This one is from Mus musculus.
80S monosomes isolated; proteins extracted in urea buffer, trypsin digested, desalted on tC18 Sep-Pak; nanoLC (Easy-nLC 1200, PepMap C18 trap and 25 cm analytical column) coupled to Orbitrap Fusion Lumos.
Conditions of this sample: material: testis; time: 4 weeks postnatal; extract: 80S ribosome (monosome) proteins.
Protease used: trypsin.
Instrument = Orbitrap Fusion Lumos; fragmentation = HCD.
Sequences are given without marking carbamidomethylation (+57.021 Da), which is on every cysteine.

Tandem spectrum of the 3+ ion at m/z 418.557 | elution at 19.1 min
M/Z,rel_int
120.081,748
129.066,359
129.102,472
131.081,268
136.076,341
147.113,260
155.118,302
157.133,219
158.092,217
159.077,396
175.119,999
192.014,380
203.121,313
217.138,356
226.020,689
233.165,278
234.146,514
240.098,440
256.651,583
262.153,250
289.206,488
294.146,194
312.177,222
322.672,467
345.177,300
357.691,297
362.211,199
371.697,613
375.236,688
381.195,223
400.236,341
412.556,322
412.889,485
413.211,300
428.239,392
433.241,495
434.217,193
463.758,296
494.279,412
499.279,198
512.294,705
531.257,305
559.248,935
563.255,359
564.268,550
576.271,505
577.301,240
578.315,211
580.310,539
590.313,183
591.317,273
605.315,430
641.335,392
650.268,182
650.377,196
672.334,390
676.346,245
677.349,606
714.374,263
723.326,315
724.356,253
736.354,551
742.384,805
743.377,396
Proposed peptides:
1) QQAALTEHLSR, confident, 99%
Formula: C52H88N18O18
Intensity explained: 33%
Cleavages seen: 9 of 10
Protein: Leucine-rich repeat-containing protein 46 (Lrrc46, Q9DAP0)
Peak identities: 158.092 [y(1)-NH3], 175.119 [y(1)], 240.098 [b(2)-NH3], 256.651 [y(4)++], 262.153 [y(2)], 371.697 [y(6)++], 375.236 [y(3)], 381.195 [b(4)-H2O], 412.556 [precursor-H2O+++], 412.889 [precursor-NH3+++], 428.239 [y(7)++], 463.758 [y(8)++], 494.279 [b(5)-H2O], 499.279 [y(9)++], 512.294 [y(4)], 641.335 [y(5)], 724.356 [b(7)-H2O], 742.384 [b(7)]